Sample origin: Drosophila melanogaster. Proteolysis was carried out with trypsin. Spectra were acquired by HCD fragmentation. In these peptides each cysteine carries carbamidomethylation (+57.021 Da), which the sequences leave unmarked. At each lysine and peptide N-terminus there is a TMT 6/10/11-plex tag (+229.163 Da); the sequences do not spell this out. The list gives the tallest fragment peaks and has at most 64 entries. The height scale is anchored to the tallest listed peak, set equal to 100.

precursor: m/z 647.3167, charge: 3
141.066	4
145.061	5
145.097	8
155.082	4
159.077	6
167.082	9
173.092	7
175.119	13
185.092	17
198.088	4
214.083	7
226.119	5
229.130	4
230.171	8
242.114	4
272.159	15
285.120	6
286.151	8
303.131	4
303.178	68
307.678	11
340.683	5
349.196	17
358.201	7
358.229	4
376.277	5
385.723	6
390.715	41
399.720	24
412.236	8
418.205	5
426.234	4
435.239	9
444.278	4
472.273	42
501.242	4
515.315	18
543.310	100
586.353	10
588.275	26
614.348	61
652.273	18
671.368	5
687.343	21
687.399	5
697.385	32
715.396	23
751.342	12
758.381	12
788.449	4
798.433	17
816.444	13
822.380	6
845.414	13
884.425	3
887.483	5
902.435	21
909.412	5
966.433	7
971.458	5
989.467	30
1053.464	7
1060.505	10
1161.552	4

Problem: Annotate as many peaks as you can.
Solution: 175.119 (y1); 303.178 (y2); 418.205 (y3); 652.273 (y5); 751.342 (y6); 822.380 (y7); 909.412 (y8); 966.433 (y9); 1053.464 (y10); 358.229 (b2); 472.273 (b3); 543.310 (b4); 614.348 (b5); 715.396 (b6); 816.444 (b7); 887.483 (b8); 286.151 (y2-NH3); 501.242 (y4-CH4SO); 588.275 (y5-CH4SO); 687.343 (y6-CH4SO); 758.381 (y7-CH4SO); 845.414 (y8-CH4SO); 902.435 (y9-CH4SO); 989.467 (y10-CH4SO); 1060.505 (y11-CH4SO); 1161.552 (y12-CH4SO); 697.385 (b6-H2O); 798.433 (b7-H2O); 444.278 (a3); 515.315 (a4); 586.353 (a5); 687.399 (a6); 788.449 (a7); 141.066 (int AS-H2O); 145.061 (int SG); 145.097 (int AT-CO); 155.082 (int AT-H2O); 159.077 (int AS); 173.092 (int AT); 303.131 (int ASGS); 230.171 (whole tag)

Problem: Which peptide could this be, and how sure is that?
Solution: AGNAATTASGSAVSM(ox)DQR [0.99]